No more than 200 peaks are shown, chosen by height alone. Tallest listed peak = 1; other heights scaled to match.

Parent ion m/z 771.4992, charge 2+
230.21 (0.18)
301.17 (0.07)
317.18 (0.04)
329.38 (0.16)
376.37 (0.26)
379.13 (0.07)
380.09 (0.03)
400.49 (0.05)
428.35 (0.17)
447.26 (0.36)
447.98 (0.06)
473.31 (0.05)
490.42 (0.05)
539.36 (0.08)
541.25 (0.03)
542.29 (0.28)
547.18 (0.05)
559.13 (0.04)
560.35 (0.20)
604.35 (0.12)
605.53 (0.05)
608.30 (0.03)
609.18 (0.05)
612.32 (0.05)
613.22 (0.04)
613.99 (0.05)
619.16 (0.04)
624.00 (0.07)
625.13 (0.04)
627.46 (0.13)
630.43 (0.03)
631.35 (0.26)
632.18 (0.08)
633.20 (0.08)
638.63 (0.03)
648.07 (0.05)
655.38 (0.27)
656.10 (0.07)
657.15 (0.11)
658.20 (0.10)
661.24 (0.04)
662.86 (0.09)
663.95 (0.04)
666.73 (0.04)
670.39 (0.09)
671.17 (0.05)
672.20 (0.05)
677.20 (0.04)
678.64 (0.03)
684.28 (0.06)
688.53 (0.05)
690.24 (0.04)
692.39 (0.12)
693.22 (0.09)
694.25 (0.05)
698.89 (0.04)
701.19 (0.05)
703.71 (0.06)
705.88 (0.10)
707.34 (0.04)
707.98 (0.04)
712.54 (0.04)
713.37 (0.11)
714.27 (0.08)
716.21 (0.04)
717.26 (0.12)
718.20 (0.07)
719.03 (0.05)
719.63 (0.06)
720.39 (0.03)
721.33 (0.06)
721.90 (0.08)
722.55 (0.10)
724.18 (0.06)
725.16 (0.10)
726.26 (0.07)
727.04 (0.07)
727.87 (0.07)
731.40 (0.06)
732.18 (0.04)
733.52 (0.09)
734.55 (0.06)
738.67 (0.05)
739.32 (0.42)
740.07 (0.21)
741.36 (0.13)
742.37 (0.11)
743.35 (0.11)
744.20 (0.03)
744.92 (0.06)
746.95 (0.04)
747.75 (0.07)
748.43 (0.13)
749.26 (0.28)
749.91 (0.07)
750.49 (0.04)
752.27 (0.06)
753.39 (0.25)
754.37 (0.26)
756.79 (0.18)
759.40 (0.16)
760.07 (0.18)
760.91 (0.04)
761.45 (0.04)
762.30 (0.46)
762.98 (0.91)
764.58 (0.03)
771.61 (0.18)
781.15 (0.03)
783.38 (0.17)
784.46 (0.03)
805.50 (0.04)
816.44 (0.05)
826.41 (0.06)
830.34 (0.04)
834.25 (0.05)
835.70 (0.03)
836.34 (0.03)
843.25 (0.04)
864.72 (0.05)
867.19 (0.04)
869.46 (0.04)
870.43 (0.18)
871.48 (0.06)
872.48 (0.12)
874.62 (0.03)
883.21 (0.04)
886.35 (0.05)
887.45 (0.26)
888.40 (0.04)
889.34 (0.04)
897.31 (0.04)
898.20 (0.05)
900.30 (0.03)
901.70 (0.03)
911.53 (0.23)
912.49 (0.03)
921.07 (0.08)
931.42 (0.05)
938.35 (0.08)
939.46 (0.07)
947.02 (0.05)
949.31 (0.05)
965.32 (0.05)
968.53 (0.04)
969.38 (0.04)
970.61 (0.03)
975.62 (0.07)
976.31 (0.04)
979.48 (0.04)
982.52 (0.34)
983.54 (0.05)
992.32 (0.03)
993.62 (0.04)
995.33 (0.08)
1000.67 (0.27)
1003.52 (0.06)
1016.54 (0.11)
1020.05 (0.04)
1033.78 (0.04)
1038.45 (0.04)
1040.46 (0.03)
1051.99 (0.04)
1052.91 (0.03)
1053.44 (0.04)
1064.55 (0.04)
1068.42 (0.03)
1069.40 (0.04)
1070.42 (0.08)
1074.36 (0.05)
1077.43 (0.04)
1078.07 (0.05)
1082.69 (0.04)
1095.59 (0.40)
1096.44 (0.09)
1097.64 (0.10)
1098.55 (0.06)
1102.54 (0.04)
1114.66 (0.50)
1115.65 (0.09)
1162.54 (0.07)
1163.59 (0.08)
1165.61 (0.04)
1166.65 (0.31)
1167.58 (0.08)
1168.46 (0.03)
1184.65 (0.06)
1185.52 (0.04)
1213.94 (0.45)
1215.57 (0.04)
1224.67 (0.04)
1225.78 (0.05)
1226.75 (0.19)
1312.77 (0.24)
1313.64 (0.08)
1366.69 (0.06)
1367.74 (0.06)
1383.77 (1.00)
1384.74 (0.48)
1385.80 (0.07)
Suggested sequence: [TMT6plex]-VVNLQQAIAK[TMT6plex] (0.99)
Theoretical neutral mass: 1540.9707 Da
Mass error: +8.5 ppm
Bonds covered: 9 of 9
Protein: D-cysteine desulfhydrase (dcyD, Q8XBC7)
Protein positions: 231-240
Observed mass: 1540.984 Da
Stretches of unproven order: none
Labelled peaks:
376.37 y1
447.26 y2
560.35 y3
631.35 y4
759.40 y5
887.45 y6
1000.67 y7
1114.66 y8
1213.94 y9
428.35 b2
542.29 b3
655.38 b4
783.38 b5
911.53 b6
982.52 b7
1095.59 b8
1166.65 b9
870.43 y6-NH3
1097.64 y8-NH3
301.17 a1
627.46 a4
762.30 p-H2O^2+
632.18 y4 M+1
784.46 b5 M+1
871.48 y6-NH3 M+1
888.40 y6 M+1
912.49 b6 M+1
1096.44 b8 M+1
1098.55 y8-NH3 M+1
1115.65 y8 M+1
1167.58 b9 M+1

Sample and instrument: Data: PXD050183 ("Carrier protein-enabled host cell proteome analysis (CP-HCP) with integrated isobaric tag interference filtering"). The specimen is from Escherichia coli. Experimental condition: strain: DH5-alpha; material: cell lysate digest; medium: LB broth. The sample was digested using trypsin. Fragmentation: CID; instrument: Orbitrap Fusion. Low-resolution MS/MS; allow 0.5 m/z on fragment masses.